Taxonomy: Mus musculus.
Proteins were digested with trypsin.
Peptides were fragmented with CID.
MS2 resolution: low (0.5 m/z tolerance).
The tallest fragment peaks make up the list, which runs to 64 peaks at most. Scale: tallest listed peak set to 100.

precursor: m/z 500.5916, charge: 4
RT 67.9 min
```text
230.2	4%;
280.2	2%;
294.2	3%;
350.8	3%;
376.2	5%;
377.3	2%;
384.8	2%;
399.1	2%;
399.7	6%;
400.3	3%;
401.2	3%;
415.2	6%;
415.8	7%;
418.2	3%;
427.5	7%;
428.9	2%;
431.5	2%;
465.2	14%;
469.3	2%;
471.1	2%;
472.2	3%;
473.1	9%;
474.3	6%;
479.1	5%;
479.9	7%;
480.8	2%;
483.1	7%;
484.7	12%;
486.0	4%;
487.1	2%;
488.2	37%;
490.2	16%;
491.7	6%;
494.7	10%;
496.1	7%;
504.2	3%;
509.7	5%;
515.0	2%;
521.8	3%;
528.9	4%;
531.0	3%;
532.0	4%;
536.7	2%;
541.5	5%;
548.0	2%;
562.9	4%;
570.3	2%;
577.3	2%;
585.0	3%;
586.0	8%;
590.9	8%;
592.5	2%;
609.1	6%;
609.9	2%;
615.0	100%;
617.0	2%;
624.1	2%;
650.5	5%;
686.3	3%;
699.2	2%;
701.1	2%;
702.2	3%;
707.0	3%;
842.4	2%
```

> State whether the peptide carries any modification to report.
Yes, this peptide has a TMT 6/10/11-plex tag on the N-terminus, a TMT 6/10/11-plex tag on K1, a TMT 6/10/11-plex tag on K7 and a TMT 6/10/11-plex tag on K9.

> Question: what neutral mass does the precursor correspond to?
The expression (m/z − 1.00728) × 4 evaluates to 1998.337 Da.

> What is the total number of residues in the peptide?
Peptide length = 9 residues.

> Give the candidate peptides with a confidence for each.
[TMT6plex]-K[TMT6plex]LEQVIK[TMT6plex]PK[TMT6plex] [0.99]

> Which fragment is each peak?
y1 376.2
y1 iso1 377.3
y6++ 586.0
y7++ 650.5
y8++ 707.0